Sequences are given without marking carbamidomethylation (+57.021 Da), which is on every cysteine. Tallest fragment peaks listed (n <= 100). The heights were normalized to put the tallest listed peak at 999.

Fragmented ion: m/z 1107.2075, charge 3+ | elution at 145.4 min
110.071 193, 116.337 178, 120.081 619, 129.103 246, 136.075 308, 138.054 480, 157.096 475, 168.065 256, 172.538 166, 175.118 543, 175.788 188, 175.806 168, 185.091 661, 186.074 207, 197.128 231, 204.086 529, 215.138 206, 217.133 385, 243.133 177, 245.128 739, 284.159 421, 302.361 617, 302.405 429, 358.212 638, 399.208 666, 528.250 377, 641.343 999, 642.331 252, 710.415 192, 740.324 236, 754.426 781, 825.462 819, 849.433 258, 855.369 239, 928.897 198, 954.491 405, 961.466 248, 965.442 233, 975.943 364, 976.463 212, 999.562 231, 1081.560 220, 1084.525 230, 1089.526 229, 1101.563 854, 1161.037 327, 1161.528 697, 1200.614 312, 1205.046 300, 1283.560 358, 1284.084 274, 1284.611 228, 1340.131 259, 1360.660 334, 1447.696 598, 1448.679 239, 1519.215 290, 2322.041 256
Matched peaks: 110.071 imm. H; 120.081 imm. F; 157.096 a2; 175.118 y1; 185.091 b2; 197.128 int(PV); 215.138 int(LE-CO); 217.133 int(PF-CO); 243.133 int(LE); 245.128 int(PF); 284.159 b3; 358.212 int(PFL); 399.208 y3; 528.250 y4; 641.343 b6; 754.426 b7; 825.462 y7; 954.491 y8; 975.943 y17^2+; 999.562 b10; 1084.525 y9-NH3; 1101.563 y9; 1161.037 y21^2+; 1161.528 y21^2+ M+1; 1200.614 y10; 1283.560 y24^2+; 1340.131 y25^2+; 1360.660 y11; 1447.696 y12; 1448.679 y12 M+1
Peptide candidates: {"SPVPFLLGTSPSADGPDSFSCVFEAILESHR": "99%"}
Modified residues: only the fixed ones
Theoretical neutral mass: 3318.5867 Da
Intensity explained: 65%
Bond coverage: 15 of 30
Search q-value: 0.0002
Protein: PH and SEC7 domain-containing protein 1 (Psd, Q5DTT2)
Protein positions: 384-414
Taxon: Mus musculus
Neutral mass: 3318.601 Da
Order taken from the database: S1-P2, P4-L6, G8-S10, P11-D14, G15-F19, A25-L27, S29-H30

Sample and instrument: Species listed for the study: Mus musculus and Rattus norvegicus. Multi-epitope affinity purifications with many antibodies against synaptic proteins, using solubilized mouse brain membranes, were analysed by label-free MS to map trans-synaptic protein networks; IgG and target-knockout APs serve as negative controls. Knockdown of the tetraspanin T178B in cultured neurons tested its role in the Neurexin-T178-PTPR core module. Conditions of this sample: material: brain membrane fraction; treatment: none (input membranes); method: Q Exactive HF-X, HCD top25. Digested with trypsin. Fragmentation | HCD.